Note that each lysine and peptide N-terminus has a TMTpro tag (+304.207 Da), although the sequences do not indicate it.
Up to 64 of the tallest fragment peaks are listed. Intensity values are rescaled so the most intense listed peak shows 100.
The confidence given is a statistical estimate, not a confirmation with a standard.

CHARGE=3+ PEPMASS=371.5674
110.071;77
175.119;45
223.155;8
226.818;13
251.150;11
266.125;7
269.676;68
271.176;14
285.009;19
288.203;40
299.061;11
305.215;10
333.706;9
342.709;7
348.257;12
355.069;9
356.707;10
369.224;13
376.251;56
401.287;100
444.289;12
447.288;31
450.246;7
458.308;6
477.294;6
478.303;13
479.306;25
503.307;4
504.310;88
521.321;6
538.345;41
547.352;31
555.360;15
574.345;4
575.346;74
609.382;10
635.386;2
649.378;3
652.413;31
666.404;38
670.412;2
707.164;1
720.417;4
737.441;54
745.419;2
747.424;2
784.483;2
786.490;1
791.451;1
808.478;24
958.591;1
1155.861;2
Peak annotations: {"110.07": "H immonium", "175.12": "y1", "223.16": "int HL-CO", "251.15": "int HL", "266.13": "int GAH", "269.68": "y4^2", "271.18": "y2-NH3", "288.20": "y2", "305.22": "cleaved tag", "333.71": "y6^2", "348.26": "a1", "356.71": "b5^2", "369.22": "y7^2", "376.25": "b1", "401.29": "y3", "447.29": "b2", "504.31": "b3", "521.32": "y4-NH3", "538.35": "y4", "547.35": "a4", "575.35": "b4", "609.38": "y5", "649.38": "y6-NH3", "666.40": "y6", "720.42": "y7-NH3", "737.44": "y7"}
What it could be: {"AAGAHLLR": "99%"}
Elemental formula: C43[13C]7H86N14[15N]2O12; Source protein: 3-deoxy-7-phosphoheptalonate synthase/chorismate mutase (aroAG, Q6MHQ5); Position in protein: 105-112; Taxon: Bdellovibrio bacteriovorus; Observed mass: 1111.680 Da

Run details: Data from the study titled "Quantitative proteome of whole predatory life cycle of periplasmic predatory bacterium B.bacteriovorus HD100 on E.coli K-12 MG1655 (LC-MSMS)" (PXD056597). This one is from Bdellovibrio bacteriovorus HD100. Sample conditions: strain: HD100 and K-12 MG1655; material: cell pellet; genotype: wild type; medium: Ca/HEPES buffer. Digested with trypsin. Instrument = Orbitrap Fusion Lumos.